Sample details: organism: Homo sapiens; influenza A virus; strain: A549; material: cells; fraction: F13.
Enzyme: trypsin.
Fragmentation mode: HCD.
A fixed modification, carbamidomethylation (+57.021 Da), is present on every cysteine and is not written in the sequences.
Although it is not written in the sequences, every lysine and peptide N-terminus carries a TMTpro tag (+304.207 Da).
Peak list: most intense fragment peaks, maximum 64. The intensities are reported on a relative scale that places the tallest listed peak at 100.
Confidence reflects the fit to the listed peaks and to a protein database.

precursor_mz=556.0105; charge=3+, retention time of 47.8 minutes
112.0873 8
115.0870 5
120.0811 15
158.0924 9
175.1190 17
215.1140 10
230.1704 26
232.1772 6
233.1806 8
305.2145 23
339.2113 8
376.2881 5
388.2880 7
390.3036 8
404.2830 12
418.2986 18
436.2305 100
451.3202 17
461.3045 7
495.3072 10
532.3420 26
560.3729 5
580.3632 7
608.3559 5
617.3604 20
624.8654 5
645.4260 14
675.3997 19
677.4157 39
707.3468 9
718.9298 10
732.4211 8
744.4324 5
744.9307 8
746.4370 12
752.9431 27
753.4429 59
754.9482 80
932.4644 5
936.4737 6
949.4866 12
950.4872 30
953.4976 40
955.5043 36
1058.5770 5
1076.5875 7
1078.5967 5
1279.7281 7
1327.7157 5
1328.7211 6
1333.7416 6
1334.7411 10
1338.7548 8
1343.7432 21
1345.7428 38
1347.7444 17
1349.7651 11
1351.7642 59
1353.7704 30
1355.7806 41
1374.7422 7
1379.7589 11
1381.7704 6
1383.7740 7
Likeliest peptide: LNLSTRPEK
Confidence in the match: 0.90
Modifications: only the fixed ones; Formula: C61[13C]14H130N16[15N]4O21; Monoisotopic mass: 1665.0070 Da; Intensity explained: 17%; Backbone bonds with an ion: 6 of 8; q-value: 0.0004; Protein: Threonine--tRNA ligase 1, cytoplasmic (TARS1, P26639); Protein positions: 496-504; Species: Homo sapiens; Measured neutral mass: 1665.010 Da; Stretches of unproven order: S4-R6
Identified fragments: Imm-R-NH3 112.0873, cleaved tag 305.2145, y3^2 339.2113, a1 390.3036, b1 418.2986, y1 451.3202, b6^2 495.3072, b2 532.3420, y2 580.3632, b8^2 608.3559, y8^2 624.8654, b3 645.4260, y3 677.4157